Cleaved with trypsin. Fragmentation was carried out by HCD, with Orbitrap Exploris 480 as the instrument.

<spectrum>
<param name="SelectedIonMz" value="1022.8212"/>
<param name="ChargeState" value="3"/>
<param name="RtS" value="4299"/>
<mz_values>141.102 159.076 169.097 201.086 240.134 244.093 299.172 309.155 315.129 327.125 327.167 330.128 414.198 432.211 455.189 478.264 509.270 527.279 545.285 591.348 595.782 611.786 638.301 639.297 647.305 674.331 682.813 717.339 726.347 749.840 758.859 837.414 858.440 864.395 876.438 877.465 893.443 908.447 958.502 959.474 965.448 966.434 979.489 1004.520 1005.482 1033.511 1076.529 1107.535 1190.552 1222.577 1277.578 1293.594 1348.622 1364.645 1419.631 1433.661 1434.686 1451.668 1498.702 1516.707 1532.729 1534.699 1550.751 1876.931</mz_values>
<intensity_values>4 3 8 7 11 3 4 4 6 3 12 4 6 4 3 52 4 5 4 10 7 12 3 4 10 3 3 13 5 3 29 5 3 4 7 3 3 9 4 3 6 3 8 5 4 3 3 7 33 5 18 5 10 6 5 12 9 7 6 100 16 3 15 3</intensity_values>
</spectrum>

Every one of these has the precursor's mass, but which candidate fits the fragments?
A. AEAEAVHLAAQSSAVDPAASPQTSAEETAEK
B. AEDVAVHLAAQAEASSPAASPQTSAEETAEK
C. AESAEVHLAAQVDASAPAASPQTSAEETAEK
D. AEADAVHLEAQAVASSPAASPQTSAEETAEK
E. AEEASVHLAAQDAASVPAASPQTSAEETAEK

E
Matched b and y ions stand at 14 for A, 14 for B, 18 for C, 14 for D and 27 for E.

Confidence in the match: confident, 99%
Ion assignments: PA-CO internal (141.102) | AS internal (159.076) | PA internal (169.097) | b2 (201.086) | PAA internal (240.134) | QD internal (244.093) | PQT-H2O internal (309.155) | AQD internal (315.129) | PQT internal (327.167) | b3 (330.128) | SPQT internal (414.198) | y11 2+ (595.782) | b12 2+ (611.786) | b13-H2O 2+ (638.301) | y12 2+ (639.297) | b13 2+ (647.305) | b14 2+ (682.813) | b15-H2O 2+ (717.339) | b15 2+ (726.347) | y15-H2O 2+ (749.840) | y15 2+ (758.859) | b8 (837.414) | y8 (864.395) | b9 (908.447) | y9 (965.448) | b10 (979.489) | b11 (1107.535) | y11 (1190.552) | b12 (1222.577) | y12 (1277.578) | b13 (1293.594) | y13 (1348.622) | b14 (1364.645) | y14 (1419.631) | y29 2+ (1433.661) | b15 (1451.668) | y15-H2O (1498.702) | y15 (1516.707) | b16-H2O (1532.729) | b16 (1550.751) | b20 (1876.931)